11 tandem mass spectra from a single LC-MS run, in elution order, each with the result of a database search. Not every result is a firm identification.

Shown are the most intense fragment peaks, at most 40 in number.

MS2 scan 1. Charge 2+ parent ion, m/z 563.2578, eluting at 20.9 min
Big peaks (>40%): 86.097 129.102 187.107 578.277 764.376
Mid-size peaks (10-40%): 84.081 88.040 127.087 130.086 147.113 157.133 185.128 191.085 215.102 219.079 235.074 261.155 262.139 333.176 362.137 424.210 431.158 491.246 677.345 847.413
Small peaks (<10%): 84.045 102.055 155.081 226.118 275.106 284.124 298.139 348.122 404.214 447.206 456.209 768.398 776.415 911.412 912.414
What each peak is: 187.11 is a2; 578.28 is y6; 764.38 is y8; 129.10 is y1-H2O; 215.10 is b2; 84.08 is K-NH3 immonium; 677.35 is y7; 362.14 is b3; 147.11 is y1; 491.25 is y5; 262.14 is y2; 431.16 is b4-H2O; 130.09 is y1-NH3; 235.07 is int. M(ox)S; 88.04 is a1; 424.21 is y9-CH4SO^2; 333.18 is y3; 847.41 is y9-CH4SO; 447.21 is y9-H2O^2; 912.41 is y9 iso1; 911.41 is y9; 404.21 is y4; 456.21 is y9^2; 298.14 is b3-CH4SO
ID: DVM(ox)SVSSAADK
Assignment confidence: 99%
Elemental formula: C44H76N12O20S
Calculated monoisotopic mass: 1124.5020 Da
Bond coverage: 9 of 10
Residues the ladder does not order: D1-V2

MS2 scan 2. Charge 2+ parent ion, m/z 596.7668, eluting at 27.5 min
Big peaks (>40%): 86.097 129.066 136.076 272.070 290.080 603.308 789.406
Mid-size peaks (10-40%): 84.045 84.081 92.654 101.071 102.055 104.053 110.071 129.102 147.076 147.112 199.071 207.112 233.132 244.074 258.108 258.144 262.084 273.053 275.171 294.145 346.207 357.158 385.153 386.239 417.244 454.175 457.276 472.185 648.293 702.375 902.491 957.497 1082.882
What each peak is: 129.10 is y1-H2O; 147.11 is y1; 346.21 is y3; 417.24 is y4; 101.07 is a1; 84.05 is E-H2O immonium; 84.08 is K-NH3 immonium; 275.17 is y2; 102.06 is E immonium; 258.11 is b2; 258.14 is y2-NH3; 104.05 is M immonium
ID: QEDQM(ox)QAAQK
Assignment confidence: 90%
Elemental formula: C46H77N15O20S
Calculated monoisotopic mass: 1191.5190 Da
Bond coverage: 5 of 9
Residues the ladder does not order: Q1-E2, D3-Q6

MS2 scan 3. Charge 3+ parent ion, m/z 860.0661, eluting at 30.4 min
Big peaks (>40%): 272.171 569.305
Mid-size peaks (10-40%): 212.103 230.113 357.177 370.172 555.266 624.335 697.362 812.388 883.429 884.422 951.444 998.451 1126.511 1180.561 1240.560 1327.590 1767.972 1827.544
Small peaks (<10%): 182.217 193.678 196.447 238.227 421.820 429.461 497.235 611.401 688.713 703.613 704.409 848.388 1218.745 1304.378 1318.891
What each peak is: 272.17 is y2; 569.31 is y5; 697.36 is y6; 883.43 is y8; 370.17 is b5-H2O; 812.39 is y7; 212.10 is b3-H2O; 998.45 is y9; 1327.59 is y12; 230.11 is b3; 1240.56 is y11; 1180.56 is b15; 1126.51 is y10; 951.44 is y20-H2O^2; 497.24 is int. PSSGPA
ID: ASAASPSSGPAPAGAASNQDADQPAEPR
Assignment confidence: 90%
Elemental formula: C104H164N34O43
Calculated monoisotopic mass: 2577.1692 Da
Bond coverage: 11 of 27
Residues the ladder does not order: A1-A3, A4-A15, P24-E26, P27-R28

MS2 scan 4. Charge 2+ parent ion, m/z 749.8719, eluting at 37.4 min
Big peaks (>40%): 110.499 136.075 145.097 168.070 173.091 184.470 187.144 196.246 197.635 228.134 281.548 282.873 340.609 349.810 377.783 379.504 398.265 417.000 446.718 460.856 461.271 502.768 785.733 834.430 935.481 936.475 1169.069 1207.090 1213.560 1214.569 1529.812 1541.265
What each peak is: 935.48 is y9; 834.43 is y8; 1214.57 is y11 iso1; 461.27 is y4; 173.09 is b2; 1213.56 is y11; 136.08 is Y immonium; 145.10 is a2
ID: ATIDYTSNTANVTK
Assignment confidence: 90%
Elemental formula: C63H103N17O25
Calculated monoisotopic mass: 1497.7311 Da
Bond coverage: 5 of 13
Residues the ladder does not order: A1-T2, D4-Y5, S7-A10, N11-K14

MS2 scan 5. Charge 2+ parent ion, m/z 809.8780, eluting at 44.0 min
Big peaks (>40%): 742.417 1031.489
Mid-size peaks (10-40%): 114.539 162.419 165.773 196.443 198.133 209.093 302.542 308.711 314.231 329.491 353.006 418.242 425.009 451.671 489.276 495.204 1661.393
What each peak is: 1031.49 is y10; 742.42 is y8; 489.28 is y5; 418.24 is y4
ID: SGADSGIC(cam)EGPVAGSVR
Assignment confidence: 90%
Elemental formula: C64H107N21O26S
Calculated monoisotopic mass: 1617.7417 Da
Bond coverage: 4 of 16
Residues the ladder does not order: S1-I7, C8-E9, G10-V12, G14-R17

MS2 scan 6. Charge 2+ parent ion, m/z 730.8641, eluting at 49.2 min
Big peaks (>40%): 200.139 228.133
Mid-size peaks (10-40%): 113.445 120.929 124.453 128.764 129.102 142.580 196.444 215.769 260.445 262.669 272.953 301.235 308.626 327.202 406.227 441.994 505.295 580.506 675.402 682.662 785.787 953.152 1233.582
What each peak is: 200.14 is a2; 228.13 is b2; 1233.58 is y12; 327.20 is b3; 406.23 is y4; 505.30 is y5; 129.10 is y1-H2O; 675.40 is y7
ID: NLVNDDDAVVASTK
Assignment confidence: 90%
Elemental formula: C60H101N17O25
Calculated monoisotopic mass: 1459.7155 Da
Bond coverage: 5 of 13
Residues the ladder does not order: N1-L2, N4-D7, A8-V9, A11-K14

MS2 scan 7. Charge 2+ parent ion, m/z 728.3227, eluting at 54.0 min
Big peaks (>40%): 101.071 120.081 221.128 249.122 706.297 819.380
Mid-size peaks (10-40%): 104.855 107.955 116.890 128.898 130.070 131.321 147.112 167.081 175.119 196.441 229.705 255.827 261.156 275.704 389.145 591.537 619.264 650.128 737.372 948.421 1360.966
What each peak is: 221.13 is a2; 706.30 is y6; 101.07 is Q immonium; 819.38 is y7; 120.08 is F immonium; 249.12 is b2; 948.42 is y8; 261.16 is y2; 619.26 is y5; 147.11 is y1; 389.15 is int. QME
ID: TFQMEISDENNK
Assignment confidence: 99%
Elemental formula: C60H94N16O24S
Calculated monoisotopic mass: 1454.6348 Da
Bond coverage: 7 of 11
Residues the ladder does not order: T1-F2, Q3-M4, D8-N10

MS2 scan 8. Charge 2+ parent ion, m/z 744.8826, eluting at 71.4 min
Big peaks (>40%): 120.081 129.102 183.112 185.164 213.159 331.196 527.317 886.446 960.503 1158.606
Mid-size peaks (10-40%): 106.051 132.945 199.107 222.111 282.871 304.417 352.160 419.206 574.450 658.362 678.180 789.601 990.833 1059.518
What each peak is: 331.20 is y3; 527.32 is y5; 185.16 is a2; 129.10 is y1-H2O; 120.08 is F immonium; 213.16 is b2; 886.45 is y8; 658.36 is y6
ID: LVNEFNNMPVPSK
Assignment confidence: 90%
Elemental formula: C66H105N17O20S
Calculated monoisotopic mass: 1487.7442 Da
Bond coverage: 5 of 12
Residues the ladder does not order: L1-V2, N3-F5, P9-V10, P11-K13

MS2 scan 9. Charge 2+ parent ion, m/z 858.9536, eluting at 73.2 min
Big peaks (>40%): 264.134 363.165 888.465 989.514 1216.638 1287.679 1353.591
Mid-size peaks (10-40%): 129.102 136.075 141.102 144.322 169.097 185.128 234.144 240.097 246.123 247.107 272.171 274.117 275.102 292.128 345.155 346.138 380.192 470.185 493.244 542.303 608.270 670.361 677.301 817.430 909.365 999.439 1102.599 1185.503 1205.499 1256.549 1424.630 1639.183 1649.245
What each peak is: 989.51 is y9; 888.47 is y8; 1216.64 is y11; 1287.68 is y12; 272.17 is y2; 1102.60 is y10; 670.36 is y6; 817.43 is y7; 185.13 is b2; 542.30 is y5
ID: LASSAANLTAFQQAAPR
Assignment confidence: 99%
Elemental formula: C74H121N23O24
Calculated monoisotopic mass: 1715.8955 Da
Bond coverage: 10 of 16
Residues the ladder does not order: L1-A2, S3-A5, Q13-A15, P16-R17
Probable second peptide in the scan: QYAPAGEDYLDC(cam)VSK (2+), giving 234.14 is y2; 292.13 is b2; 363.17 is b3; 493.24 is y4; 608.27 is y5; 999.44 is y8; 1185.50 is y10; 1256.55 is y11; 1353.59 is y12; 1424.63 is y13

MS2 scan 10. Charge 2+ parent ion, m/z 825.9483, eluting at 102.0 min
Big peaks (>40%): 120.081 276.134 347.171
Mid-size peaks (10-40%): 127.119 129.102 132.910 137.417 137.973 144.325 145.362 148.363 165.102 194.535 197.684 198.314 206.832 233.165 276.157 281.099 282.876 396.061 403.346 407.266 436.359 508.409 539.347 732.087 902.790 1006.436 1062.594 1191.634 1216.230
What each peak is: 120.08 is F immonium; 347.17 is b3; 276.13 is b2; 1062.59 is y10; 1191.63 is y11; 407.27 is y3; 129.10 is y1-H2O
ID: FQALESGANNVIFIK
Assignment confidence: 90%
Elemental formula: C76H119N19O22
Calculated monoisotopic mass: 1649.8777 Da
Bond coverage: 5 of 14
Residues the ladder does not order: F1-Q2, S6-I12, F13-K15

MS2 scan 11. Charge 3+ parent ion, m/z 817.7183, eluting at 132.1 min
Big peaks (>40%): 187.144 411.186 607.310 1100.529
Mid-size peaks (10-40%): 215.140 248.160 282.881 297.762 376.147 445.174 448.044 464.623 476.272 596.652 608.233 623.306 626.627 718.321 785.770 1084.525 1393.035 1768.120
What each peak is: 187.14 is a2; 1100.53 is y9; 248.16 is y2; 623.31 is y5; 445.17 is int. PMTD; 476.27 is y4; 215.14 is b2
ID: TLQGSVSPMTDSFYNTVM(ox)EVTK
Assignment confidence: 45%
Competing matches: TLQGSVSPM(ox)TDSFYNTVMEVTK, probability 15%; other, probability 40%
Same sequence; the site is what is uncertain.

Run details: Origin (species): Sparus aurata. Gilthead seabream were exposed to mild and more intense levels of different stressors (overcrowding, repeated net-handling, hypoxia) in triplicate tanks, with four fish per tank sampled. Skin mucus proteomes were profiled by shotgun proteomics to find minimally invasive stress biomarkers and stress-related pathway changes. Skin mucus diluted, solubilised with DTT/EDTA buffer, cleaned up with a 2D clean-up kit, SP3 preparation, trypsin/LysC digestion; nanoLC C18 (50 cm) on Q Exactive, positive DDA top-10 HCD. Experimental condition: material: skin mucus; treatment: hypoxia. The proteins had been digested by trypsin. Instrument of acquisition: Q Exactive.